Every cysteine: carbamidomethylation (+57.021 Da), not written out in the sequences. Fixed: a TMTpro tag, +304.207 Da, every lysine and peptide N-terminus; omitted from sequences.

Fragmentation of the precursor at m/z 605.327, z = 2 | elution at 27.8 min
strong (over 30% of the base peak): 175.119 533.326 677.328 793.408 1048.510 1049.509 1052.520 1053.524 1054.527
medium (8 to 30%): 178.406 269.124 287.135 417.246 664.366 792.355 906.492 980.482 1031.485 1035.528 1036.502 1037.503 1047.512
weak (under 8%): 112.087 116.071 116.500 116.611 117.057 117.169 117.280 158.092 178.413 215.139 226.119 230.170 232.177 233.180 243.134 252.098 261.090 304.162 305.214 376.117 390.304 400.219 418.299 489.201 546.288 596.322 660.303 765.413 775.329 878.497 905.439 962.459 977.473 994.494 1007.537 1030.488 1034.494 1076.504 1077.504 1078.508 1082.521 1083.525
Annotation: imm. R-NH3 at 112.087, y1-NH3 at 158.092, y1 at 175.119, y2-NH3 at 287.135, y2 at 304.162, tag ion at 305.214, internal-DME at 376.117, a1 at 390.304, y3-NH3 at 400.219, y3 at 417.246, b1 at 418.299, internal-DMEI at 489.201, b2 at 533.326, y4 at 546.288, p-H2O++ at 596.322, y5-NH3 at 660.303, b3 at 664.366, y5 at 677.328, a4 at 765.413, y6-NH3 at 775.329, y6 at 792.355, b4 at 793.408, a5 at 878.497, b5 at 906.492, a6 at 1007.537, b6 at 1035.528
Possible sequences:
  LDMEIER (0.99)
Modified residues: only the fixed ones | Explained intensity: 41% | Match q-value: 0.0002 | From protein: Cytoplasmic dynein 1 heavy chain 1 (DYNC1H1, Q14204) | Position in protein: 903-909 | Species: Homo sapiens | Measured neutral mass: 1208.639 Da | Order not shown by the fragments: none

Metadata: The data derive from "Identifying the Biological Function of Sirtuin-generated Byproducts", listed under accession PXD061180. The sample is from Homo sapiens. The peptides come from proteins digested with trypsin. MS2 spectra: HCD, acquired on Orbitrap Fusion Lumos.